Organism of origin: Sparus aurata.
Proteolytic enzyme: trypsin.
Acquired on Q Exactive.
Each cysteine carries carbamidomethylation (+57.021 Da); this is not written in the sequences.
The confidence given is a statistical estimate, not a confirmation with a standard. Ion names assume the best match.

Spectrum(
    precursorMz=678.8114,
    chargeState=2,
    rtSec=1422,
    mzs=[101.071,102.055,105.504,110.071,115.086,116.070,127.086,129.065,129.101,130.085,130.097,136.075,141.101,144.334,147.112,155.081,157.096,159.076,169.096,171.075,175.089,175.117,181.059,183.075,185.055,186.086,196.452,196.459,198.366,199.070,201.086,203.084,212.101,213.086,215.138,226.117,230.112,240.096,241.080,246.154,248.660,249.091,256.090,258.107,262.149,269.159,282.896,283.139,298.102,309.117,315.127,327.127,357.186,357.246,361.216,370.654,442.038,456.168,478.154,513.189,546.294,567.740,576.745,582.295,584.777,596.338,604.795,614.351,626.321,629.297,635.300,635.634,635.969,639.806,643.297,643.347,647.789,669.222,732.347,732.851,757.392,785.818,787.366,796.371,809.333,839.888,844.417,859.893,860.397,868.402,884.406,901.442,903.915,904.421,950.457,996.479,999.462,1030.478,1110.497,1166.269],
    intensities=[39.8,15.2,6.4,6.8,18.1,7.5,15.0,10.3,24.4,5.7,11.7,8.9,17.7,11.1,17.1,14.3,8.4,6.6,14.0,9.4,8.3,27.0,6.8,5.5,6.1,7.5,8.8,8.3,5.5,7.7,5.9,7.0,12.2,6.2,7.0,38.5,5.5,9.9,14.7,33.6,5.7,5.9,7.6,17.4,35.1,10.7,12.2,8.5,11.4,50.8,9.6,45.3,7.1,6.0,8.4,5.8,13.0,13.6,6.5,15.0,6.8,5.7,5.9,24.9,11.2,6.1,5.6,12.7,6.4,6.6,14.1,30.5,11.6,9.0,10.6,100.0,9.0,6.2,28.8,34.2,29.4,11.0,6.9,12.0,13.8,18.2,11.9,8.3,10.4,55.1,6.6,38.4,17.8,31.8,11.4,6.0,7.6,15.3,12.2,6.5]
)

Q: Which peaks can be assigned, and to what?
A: 643.347 y6, 309.117 b3-H2O, 327.127 b3, 101.071 imm Q, 901.442 y9, 262.149 y2, 757.392 y7, 175.117 y1, 1030.478 y10, 102.055 imm E, 513.189 b5, 456.168 b4, 844.417 y8, 315.127 internal QEG, 171.075 a2, 283.139 internal PNA, 361.216 y3, 199.070 b2, 546.294 y5, 181.059 b2-H2O, 884.406 y9-NH3, 626.321 y6-NH3

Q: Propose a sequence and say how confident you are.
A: (pyro)-QSQEGSNPNAVSR
Conf.: near certain